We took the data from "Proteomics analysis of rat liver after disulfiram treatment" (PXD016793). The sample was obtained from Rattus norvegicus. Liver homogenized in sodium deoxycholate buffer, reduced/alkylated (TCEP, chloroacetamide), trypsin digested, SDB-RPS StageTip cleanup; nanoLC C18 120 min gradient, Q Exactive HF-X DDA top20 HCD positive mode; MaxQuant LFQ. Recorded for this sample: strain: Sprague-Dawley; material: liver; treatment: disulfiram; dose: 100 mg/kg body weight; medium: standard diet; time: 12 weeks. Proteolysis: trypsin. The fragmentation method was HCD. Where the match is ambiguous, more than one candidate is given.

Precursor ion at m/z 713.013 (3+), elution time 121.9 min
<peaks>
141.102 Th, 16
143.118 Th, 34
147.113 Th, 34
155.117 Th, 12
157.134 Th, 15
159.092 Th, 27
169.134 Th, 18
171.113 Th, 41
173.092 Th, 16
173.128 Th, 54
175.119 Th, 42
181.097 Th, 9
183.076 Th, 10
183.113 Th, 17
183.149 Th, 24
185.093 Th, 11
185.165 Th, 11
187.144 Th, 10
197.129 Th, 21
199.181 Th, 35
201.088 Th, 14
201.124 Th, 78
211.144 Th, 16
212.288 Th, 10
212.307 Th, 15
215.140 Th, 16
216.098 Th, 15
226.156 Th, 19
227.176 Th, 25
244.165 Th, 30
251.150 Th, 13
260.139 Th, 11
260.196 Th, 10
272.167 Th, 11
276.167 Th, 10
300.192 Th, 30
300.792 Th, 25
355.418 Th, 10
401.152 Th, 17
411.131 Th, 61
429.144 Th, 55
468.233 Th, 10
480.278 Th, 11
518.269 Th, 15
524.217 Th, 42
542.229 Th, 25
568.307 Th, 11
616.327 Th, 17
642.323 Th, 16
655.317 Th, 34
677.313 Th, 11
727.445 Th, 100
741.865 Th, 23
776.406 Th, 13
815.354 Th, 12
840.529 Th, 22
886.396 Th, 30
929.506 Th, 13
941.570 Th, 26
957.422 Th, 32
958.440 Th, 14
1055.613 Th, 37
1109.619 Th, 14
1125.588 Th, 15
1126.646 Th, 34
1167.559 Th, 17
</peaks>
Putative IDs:
* C[+39.9949]SPTLLLLNGQAAC[+57.0215]HSAQGR (0.35)
Ions assigned:
* 175.119 = y1
* 401.152 = a4
* 411.131 = b4-H2O
* 429.144 = b4
* 518.269 = y5
* 524.217 = b5-H2O
* 542.229 = b5
* 655.317 = b6
* 741.865 = y14++
* 815.354 = y7
* 886.396 = y8